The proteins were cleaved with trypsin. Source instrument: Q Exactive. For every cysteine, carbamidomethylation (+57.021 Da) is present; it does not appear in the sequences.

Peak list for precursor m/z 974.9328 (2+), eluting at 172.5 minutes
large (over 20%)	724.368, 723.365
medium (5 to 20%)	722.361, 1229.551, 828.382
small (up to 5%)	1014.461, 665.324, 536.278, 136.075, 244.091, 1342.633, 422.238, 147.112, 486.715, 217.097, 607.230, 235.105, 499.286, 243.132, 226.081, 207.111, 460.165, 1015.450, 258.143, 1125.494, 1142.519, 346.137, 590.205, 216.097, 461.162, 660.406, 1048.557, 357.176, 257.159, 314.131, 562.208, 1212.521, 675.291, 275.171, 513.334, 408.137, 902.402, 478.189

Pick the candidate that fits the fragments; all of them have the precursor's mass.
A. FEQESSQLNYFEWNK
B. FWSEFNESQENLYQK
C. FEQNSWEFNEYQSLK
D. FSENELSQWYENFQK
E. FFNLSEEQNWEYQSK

(D)
Number of matched b and y ions: 1 for A, 2 for B, 1 for C, 13 for D and 1 for E.

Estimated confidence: good, 90%
What each peak is: 136.075 imm. Y | 147.112 y1 | 207.111 a2 | 217.097 b2-H2O | 235.105 b2 | 257.159 y2-H2O | 258.143 y2-NH3 | 275.171 y2 | 346.137 b3-H2O | 357.176 int NEL | 422.238 y3 | 460.165 int SENE | 461.162 b4-NH3 | 478.189 b4 | 536.278 y4 | 590.205 b5-NH3 | 607.230 b5 | 665.324 y5 | 828.382 y6 | 1014.461 y7 | 1125.494 y8-NH3 | 1142.519 y8 | 1212.521 y9-NH3 | 1229.551 y9 | 1342.633 y10